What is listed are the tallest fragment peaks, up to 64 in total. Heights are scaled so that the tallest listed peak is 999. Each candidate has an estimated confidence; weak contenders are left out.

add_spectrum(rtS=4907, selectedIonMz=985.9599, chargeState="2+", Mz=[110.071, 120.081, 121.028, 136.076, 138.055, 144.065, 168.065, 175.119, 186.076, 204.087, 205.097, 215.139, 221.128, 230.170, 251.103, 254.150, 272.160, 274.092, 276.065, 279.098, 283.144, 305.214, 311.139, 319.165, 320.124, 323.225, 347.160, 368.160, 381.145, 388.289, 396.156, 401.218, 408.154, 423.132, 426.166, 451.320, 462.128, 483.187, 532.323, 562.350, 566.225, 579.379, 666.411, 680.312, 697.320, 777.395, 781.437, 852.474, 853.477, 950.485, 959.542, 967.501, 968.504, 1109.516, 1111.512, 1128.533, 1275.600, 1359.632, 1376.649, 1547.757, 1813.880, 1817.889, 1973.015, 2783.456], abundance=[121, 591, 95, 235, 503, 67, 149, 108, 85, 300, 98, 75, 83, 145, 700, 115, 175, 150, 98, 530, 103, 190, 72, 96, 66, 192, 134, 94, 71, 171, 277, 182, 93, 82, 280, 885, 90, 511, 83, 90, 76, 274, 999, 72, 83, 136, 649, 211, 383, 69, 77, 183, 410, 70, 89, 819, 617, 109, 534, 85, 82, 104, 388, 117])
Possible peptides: {"DYFGLTFC[+57.0215]DADSQK[+304.2071]": 0.99}
Mods: carbamidomethylation on C8 and a TMTpro tag on K14
Formula: C81[13C]7H128N18[15N]2O29S
Monoisotopic mass: 1969.9052 Da
Share of listed intensity explained: 51%
Species: Rattus norvegicus
Measured neutral mass: 1969.905 Da
Annotated peaks: Imm-F at 120.081, Imm-Y at 136.076, int(FG) at 205.097, int(LT) at 215.139, a2 at 251.103, int(GLT-H2O) at 254.150, int(GLT) at 272.160, int(C[+57.0215]D) at 276.065, b2 at 279.098, int(YF-CO) at 283.144, intact tag at 305.214, int(YF) at 311.139, int(YFG) at 368.160, b3-H2O at 408.154, int(FC[+57.0215]D) at 423.132, b3 at 426.166, y1 at 451.320, int(C[+57.0215]DAD) at 462.128, b4 at 483.187, y2-NH3 at 562.350, y2 at 579.379, y3 at 666.411, b6 at 697.320, y4 at 781.437, y5 at 852.474, y6 at 967.501, y7-H2O at 1109.516

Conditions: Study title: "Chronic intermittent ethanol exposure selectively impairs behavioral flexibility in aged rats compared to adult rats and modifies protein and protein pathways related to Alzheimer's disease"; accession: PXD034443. This one is from Rattus norvegicus. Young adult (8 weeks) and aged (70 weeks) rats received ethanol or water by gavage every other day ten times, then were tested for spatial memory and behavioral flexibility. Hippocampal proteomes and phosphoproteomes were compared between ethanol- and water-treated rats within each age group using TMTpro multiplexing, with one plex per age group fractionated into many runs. Sample conditions: material: hippocampus; time: young adult (8 weeks old at start); tmt mix: ethanol gavage and water gavage rats; fraction: 18. Digested with trypsin. The mass spectrometer was Q Exactive HF.